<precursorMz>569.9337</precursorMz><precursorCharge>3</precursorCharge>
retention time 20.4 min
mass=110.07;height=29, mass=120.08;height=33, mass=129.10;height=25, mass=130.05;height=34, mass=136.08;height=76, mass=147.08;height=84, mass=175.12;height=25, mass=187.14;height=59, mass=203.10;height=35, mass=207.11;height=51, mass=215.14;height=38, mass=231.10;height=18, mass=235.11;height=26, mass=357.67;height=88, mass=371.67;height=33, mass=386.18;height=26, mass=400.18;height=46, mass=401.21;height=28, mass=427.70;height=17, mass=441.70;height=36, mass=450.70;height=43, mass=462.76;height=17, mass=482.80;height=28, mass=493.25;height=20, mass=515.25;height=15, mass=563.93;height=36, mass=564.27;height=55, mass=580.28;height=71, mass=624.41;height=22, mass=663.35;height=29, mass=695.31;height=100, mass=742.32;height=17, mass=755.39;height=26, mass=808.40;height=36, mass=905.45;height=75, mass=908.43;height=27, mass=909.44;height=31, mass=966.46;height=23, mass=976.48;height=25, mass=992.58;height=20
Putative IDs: {"FDREGHGTIDSGNFR": "99%"}
Modifications: none; Formula: C72H106N24O25; Intensity explained: 40%; Backbone bonds with an ion: 7 of 14; Peptide ends: one end was not made by the enzyme; Residues whose order the peaks leave open: F1-H6, G12-F14
Annotated peaks:
mz,ion
175.12,y1
493.25,y4
580.28,y5
695.31,y6
808.40,y7
909.44,y8
966.46,y9
742.32,b6
371.67,b6^2
400.18,b7^2
450.70,b8^2
441.70,b8-H2O^2
235.11,a2
563.93,prec-H2O^3
110.07,imm. H
120.08,imm. F

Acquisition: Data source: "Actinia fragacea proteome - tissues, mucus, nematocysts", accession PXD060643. The sample is from Actinia fragacea. The digesting enzyme was trypsin. Tandem mass spectra were obtained on Q Exactive HF by means of HCD fragmentation.